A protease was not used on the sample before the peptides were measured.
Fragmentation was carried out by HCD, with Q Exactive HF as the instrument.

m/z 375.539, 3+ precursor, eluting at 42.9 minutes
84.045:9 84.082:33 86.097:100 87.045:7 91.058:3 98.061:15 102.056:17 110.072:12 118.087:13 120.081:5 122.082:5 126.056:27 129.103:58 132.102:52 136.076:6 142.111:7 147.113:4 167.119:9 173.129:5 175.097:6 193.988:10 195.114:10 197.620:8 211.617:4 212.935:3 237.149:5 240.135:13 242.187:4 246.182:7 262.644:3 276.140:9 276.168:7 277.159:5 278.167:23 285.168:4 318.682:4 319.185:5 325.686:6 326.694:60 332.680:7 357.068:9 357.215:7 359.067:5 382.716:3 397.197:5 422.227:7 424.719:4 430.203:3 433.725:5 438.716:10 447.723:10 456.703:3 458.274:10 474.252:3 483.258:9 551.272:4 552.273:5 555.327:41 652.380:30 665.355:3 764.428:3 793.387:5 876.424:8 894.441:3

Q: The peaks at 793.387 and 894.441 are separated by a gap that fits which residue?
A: Observed 101.054, residue mass 101.048, matched to threonine (T).

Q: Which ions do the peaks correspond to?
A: y1+ (132.102), b5++ (332.680), b6+ (793.387), b6++ (397.197), b7+ (894.441), b7++ (447.723), b2-H2O+ (240.135), b7-H2O+ (876.424), b7-H2O++ (438.716), immonium E-H2O (84.045), immonium K-NH3 (84.082), immonium L/I (86.097), immonium E (102.056), immonium Y (136.076)

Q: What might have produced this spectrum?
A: KERSYETVL (confidence 0.99)

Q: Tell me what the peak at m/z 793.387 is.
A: m/z 793.387 is identified as b6+, representing the first 6 residues (KERSYE), charge 1+.

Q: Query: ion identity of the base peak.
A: The signal at m/z 86.097 is annotated immonium L/I: the immonium ion of leucine or isoleucine.

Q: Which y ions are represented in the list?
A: y1.

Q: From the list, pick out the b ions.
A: b5, b6 and b7.